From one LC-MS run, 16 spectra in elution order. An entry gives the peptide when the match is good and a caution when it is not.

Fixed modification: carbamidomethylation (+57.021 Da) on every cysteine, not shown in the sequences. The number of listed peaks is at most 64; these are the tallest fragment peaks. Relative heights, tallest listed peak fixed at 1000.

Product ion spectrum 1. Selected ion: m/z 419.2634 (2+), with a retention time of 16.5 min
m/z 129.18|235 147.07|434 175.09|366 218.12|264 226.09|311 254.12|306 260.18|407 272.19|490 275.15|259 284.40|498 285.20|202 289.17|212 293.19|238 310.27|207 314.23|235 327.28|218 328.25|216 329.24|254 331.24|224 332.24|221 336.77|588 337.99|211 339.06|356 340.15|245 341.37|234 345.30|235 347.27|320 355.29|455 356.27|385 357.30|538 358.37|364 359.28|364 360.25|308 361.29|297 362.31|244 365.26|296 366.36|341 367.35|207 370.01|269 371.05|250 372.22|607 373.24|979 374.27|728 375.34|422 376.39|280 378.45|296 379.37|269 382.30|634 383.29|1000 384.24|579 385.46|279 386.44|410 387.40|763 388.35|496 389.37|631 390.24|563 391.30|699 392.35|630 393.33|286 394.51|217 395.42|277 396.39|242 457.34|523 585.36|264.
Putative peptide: unidentified

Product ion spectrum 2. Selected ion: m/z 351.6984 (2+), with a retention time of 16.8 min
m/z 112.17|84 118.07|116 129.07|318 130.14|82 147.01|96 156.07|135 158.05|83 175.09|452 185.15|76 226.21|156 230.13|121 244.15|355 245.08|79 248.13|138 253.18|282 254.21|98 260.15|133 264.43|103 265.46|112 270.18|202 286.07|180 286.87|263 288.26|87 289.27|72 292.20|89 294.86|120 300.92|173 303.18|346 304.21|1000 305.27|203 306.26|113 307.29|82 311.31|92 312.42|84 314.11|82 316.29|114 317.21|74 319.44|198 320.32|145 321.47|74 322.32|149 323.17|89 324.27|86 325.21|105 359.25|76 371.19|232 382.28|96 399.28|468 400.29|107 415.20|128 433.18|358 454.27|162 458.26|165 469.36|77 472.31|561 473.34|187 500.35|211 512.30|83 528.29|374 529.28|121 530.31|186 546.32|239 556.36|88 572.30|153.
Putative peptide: no confident match

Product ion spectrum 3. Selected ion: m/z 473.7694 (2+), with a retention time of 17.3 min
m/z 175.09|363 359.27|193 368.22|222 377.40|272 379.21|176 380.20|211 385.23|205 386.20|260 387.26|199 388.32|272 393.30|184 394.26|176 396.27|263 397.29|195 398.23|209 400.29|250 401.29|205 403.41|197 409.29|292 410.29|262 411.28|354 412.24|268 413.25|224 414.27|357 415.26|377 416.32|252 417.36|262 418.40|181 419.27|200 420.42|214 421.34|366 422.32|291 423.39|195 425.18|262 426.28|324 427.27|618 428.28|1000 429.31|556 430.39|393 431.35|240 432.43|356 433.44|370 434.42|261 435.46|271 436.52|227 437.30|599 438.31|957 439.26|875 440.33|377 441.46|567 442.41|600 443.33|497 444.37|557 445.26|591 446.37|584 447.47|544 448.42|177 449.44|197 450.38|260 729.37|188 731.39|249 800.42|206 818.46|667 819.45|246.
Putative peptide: KSNASAAVAK
Est. probability: 0.70
Other possibilities: none found
Peak labels: 388.32: y4, 729.37: b8, 731.39: y8, 800.42: b9, 818.46: y9, 819.45: y9 13C

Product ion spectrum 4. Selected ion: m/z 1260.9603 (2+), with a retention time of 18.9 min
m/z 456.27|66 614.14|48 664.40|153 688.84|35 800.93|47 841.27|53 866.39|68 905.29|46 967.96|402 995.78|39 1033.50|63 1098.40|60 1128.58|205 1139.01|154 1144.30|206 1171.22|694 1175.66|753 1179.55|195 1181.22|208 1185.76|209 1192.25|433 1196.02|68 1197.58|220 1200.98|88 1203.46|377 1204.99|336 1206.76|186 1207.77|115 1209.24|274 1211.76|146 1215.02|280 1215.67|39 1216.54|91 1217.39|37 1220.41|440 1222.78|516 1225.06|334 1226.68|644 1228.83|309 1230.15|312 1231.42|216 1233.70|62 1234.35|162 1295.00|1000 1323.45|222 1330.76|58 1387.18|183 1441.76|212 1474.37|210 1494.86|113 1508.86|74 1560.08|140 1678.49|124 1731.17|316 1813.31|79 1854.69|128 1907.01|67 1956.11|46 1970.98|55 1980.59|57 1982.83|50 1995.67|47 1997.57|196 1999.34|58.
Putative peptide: unknown

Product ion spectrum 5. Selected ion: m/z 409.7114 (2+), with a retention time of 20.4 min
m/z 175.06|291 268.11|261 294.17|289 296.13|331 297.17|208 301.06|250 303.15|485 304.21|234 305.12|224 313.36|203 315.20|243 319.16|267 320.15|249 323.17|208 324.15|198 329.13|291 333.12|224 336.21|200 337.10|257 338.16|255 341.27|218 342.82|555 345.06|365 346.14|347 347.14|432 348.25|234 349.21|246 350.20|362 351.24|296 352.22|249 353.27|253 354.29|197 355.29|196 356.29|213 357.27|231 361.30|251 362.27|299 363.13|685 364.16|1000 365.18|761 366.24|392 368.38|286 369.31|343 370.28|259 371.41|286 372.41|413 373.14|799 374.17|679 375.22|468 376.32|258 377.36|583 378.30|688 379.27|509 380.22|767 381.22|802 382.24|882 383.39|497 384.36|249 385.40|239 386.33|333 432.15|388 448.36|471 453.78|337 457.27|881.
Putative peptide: HTGASFAK
Est. probability: 0.30
Other possibilities: none found
Peak labels: 268.11: a3, 296.13: b3, 349.21: b4-H2O

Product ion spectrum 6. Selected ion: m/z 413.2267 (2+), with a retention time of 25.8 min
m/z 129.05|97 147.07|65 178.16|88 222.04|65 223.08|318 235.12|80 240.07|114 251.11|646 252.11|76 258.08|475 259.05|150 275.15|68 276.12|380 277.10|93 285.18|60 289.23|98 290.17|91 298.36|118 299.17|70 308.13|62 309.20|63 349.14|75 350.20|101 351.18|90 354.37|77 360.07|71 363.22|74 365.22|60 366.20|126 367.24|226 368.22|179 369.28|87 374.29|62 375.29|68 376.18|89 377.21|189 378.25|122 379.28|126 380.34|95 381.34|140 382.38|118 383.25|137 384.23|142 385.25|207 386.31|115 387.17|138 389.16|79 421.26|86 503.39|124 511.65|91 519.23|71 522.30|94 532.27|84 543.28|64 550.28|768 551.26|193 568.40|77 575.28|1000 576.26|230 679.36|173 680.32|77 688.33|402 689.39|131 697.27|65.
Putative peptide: HLGIEEK
Est. probability: 0.85
Other possibilities: none found
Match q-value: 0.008
Source protein: Nodulin-like domain-containing protein (TCDM_00735, V5BVP0)
Peak labels: 129.05: y1-H2O, 147.07: y1, 223.08: a2, 251.11: b2, 258.08: y2-H2O, 276.12: y2, 308.13: b3, 387.17: y3-H2O, 421.26: b4, 522.30: a5, 532.27: b5-H2O, 550.28: b5, 551.26: b5 13C, 575.28: y5, 576.26: y5 13C, 679.36: b6, 680.32: b6 13C, 688.33: y6, 689.39: y6 13C

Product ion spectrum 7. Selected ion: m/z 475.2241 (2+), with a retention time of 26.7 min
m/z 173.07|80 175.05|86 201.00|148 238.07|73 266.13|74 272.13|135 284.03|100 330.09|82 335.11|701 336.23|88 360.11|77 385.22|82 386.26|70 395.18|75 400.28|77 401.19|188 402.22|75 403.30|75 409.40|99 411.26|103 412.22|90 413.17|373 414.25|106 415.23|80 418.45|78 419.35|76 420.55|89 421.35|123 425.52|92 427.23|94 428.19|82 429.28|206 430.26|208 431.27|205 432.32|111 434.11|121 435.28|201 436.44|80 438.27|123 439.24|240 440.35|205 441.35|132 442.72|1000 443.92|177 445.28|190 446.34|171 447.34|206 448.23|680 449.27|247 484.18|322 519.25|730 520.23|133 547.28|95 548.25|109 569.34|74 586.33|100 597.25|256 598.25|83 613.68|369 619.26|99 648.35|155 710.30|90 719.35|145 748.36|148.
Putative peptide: ETAEAICR
Est. probability: 0.98
Other possibilities: none found
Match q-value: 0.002
Source protein: Calcium-transporting ATPase (TCDM_06126, V5BLM1)
Peak labels: 175.05: y1, 284.03: b3-H2O, 335.11: y2, 360.11: y6++, 413.17: b4-H2O, 414.25: b4-H2O 13C, 430.26: y3-H2O, 448.23: y3, 449.27: y3 13C, 484.18: b5-H2O, 519.25: y4, 520.23: y4 13C, 597.25: b6-H2O, 598.25: b6-H2O 13C, 648.35: y5, 719.35: y6

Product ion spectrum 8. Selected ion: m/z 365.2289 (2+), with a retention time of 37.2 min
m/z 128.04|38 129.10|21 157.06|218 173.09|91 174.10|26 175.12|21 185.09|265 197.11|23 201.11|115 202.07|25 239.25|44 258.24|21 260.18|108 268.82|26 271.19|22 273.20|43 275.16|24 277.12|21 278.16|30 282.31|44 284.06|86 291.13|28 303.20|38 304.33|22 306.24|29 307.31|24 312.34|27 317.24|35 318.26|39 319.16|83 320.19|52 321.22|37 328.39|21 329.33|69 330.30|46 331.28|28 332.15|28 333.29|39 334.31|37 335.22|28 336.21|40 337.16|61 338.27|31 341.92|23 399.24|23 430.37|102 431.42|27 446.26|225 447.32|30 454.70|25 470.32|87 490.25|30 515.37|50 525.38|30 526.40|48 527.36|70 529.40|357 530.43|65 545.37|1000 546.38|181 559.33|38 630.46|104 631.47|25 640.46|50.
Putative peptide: ALVADIK
Est. probability: 0.40
Other possibilities: none found
Peak labels: 157.06: a2, 185.09: b2, 260.18: y2, 284.06: b3, 446.26: y4, 447.32: y4 13C, 470.32: b5, 527.36: y5-H2O, 545.37: y5, 546.38: y5 13C

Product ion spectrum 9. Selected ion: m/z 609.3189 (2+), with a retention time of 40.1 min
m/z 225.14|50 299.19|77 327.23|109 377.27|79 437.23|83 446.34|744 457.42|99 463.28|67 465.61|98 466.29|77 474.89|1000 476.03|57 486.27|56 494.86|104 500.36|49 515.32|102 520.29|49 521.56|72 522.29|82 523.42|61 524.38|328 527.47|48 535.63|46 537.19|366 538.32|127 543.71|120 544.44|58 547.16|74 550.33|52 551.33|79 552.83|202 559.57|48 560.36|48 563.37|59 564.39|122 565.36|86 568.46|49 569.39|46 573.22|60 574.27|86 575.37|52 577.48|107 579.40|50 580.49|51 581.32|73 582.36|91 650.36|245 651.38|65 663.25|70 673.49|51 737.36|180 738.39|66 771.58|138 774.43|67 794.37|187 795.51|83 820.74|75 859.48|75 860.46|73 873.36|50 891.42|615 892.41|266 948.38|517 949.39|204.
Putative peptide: IGVGPGSICTTR
Est. probability: 0.99
Other possibilities: none found
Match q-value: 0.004
Source protein: GMP reductase (GMPR, V5BAV1)
Peak labels: 299.19: a4, 327.23: b4, 377.27: y3, 437.23: y8-H2O++, 446.34: y8++, 463.28: b6-H2O, 474.89: y9++, 515.32: y10-H2O++, 520.29: y4-NH3, 524.38: y10++, 537.19: y4, 538.32: y4 13C, 543.71: y11-H2O++, 550.33: b7-H2O, 552.83: y11++, 650.36: y5, 651.38: y5 13C, 737.36: y6, 738.39: y6 13C, 794.37: y7, 795.51: y7 13C, 873.36: y8-H2O, 891.42: y8, 892.41: y8 13C, 948.38: y9, 949.39: y9 13C

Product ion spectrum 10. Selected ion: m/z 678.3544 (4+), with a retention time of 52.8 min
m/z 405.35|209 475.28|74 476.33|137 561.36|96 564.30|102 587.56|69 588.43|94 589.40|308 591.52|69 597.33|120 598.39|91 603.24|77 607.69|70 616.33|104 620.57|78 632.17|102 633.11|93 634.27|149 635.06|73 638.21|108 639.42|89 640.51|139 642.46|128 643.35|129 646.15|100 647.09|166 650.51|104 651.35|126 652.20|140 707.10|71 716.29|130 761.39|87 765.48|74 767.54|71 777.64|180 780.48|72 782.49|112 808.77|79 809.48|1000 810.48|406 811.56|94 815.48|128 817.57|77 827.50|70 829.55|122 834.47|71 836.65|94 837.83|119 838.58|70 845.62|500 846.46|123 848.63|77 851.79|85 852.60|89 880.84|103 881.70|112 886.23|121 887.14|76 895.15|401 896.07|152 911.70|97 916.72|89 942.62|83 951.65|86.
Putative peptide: APVLSVTTFHGGTGSYNVIPDTAHLR
Est. probability: 0.95
Other possibilities: none found
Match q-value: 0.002
Peak labels: 597.33: y5, 707.10: b15++, 809.48: y7, 810.48: y7 13C, 829.55: y16++, 845.62: b17++, 895.15: b18++, 951.65: b19++

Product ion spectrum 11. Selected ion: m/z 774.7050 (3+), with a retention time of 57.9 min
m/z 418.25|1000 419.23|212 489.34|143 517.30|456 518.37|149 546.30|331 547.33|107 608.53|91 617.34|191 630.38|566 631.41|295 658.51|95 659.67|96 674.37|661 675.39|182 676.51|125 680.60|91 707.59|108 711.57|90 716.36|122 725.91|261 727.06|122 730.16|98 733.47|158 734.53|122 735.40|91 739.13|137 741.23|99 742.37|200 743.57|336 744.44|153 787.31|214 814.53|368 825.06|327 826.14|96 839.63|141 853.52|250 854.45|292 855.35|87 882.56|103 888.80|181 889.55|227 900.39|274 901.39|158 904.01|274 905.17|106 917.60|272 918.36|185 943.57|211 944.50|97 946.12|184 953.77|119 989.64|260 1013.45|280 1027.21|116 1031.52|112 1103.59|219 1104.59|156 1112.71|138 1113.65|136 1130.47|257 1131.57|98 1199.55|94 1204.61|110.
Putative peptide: AYPMIDHTFDCVVVGAGGSGLR
Est. probability: 0.90
Other possibilities: none found
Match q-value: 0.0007
Source protein: Succinate dehydrogenase [ubiquinone] flavoprotein subunit, mitochondrial (TCDM_06962, V5BFJ9)
Peak labels: 489.34: y5, 546.30: y6, 547.33: y6 13C, 617.34: y7, 674.37: y8, 675.39: y8 13C, 725.91: b12++, 825.06: b14++, 853.52: b15++, 854.45: y10-H2O, 855.35: y10-H2O 13C, 917.60: b17++, 946.12: b18++, 989.64: b19++

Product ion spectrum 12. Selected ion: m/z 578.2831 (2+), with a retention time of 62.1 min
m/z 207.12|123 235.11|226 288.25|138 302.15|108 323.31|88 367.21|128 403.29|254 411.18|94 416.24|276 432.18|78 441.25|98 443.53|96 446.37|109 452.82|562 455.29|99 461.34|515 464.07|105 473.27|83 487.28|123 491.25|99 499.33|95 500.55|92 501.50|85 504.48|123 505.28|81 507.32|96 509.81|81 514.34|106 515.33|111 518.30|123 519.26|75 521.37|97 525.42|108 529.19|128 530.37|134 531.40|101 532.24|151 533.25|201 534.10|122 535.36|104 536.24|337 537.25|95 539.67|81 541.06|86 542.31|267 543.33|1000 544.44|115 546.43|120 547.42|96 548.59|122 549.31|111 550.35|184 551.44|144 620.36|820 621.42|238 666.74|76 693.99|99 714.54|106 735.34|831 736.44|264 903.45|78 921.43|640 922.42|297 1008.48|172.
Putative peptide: FSWDGFQLR
Est. probability: 0.95
Other possibilities: none found
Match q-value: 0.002
Source protein: Membrane-bound acid phosphatase 2 (TCDM_04757, V5BK91)
Peak labels: 207.12: a2, 235.11: b2, 288.25: y2, 416.24: y3, 461.34: y7++, 536.24: b4, 537.25: b4 13C, 620.36: y5, 621.42: y5 13C, 735.34: y6, 736.44: y6 13C, 903.45: y7-H2O, 921.43: y7, 922.42: y7 13C, 1008.48: y8

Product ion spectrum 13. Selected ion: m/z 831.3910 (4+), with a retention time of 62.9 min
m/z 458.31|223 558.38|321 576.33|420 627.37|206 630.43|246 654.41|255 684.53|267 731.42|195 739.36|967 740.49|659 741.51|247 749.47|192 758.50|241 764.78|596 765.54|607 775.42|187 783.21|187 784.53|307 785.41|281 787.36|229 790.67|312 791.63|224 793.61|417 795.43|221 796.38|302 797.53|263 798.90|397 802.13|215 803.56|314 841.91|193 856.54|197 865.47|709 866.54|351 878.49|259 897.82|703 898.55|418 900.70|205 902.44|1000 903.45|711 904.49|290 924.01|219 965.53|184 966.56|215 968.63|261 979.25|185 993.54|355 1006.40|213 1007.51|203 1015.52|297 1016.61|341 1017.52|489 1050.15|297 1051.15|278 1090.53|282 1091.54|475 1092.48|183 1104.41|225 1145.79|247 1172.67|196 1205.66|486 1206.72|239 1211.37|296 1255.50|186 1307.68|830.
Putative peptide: none found

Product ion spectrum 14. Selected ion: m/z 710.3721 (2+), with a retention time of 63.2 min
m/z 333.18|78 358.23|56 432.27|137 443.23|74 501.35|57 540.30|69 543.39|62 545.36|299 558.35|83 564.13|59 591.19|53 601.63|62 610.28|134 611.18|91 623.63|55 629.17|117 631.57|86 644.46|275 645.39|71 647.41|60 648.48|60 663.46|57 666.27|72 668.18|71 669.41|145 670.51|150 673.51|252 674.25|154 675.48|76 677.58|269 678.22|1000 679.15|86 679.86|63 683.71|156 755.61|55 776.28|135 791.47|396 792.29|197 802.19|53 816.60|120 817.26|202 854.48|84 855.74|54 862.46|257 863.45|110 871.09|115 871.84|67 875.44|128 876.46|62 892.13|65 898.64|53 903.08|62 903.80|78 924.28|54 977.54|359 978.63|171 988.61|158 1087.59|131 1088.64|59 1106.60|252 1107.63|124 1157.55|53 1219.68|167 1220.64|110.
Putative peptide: ISIETAETIEWK
Est. probability: 0.75
Other possibilities: none found
Peak labels: 333.18: y2, 443.23: b4, 558.35: y4-NH3, 610.28: y10++, 977.54: y8, 978.63: y8 13C, 1087.59: b10, 1106.60: y9, 1107.63: y9 13C, 1219.68: y10, 1220.64: y10 13C

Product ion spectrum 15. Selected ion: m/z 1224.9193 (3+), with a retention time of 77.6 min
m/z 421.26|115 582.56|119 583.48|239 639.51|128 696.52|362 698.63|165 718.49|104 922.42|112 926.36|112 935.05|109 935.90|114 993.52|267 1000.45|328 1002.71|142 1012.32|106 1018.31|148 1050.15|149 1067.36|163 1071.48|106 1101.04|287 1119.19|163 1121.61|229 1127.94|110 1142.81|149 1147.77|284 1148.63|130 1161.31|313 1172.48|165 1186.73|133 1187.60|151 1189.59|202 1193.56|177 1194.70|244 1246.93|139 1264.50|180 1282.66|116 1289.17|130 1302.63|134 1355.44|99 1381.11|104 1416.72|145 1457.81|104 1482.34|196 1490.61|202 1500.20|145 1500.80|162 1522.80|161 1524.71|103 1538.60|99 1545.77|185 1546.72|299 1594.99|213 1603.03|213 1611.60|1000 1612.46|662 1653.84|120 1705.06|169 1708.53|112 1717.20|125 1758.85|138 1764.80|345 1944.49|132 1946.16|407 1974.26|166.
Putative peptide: AAVPLPPPESTSDFLMQSLFNEDDM(ox)DLGGPPQIK
Est. probability: 0.90
Other possibilities: none found
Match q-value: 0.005
Source protein: Cation-transporting ATPase (TCDM_01802, V5BNZ8)
Peak labels: 582.56: y5, 639.51: y6, 696.52: y7, 935.05: b18++, 1071.48: y10, 1147.77: b12, 1148.63: b12 13C, 1186.73: b22++ or y11, 1522.80: b15, 1594.99: b30++, 1611.60: y29++, 1653.84: b16

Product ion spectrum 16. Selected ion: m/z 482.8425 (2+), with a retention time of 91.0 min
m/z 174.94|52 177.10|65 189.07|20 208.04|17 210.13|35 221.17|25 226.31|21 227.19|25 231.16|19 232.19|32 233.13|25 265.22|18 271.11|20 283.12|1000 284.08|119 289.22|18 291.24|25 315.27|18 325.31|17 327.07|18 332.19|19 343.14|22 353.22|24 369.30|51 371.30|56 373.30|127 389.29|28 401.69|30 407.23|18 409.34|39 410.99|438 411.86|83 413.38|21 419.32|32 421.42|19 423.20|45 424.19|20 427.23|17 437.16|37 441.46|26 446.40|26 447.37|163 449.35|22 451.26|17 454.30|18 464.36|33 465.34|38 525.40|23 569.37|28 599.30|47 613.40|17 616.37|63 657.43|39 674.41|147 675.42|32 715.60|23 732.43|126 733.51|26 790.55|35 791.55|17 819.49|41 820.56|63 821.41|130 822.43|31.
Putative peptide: unassigned

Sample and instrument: The sample originates from Trypanosoma cruzi Dm28c. Experimental condition: strain: Dm28c; genotype: wild type. Protease used: trypsin. The mass spectrometer was LTQ Orbitrap XL ETD. The fragment scans are low resolution (about ±0.5 m/z).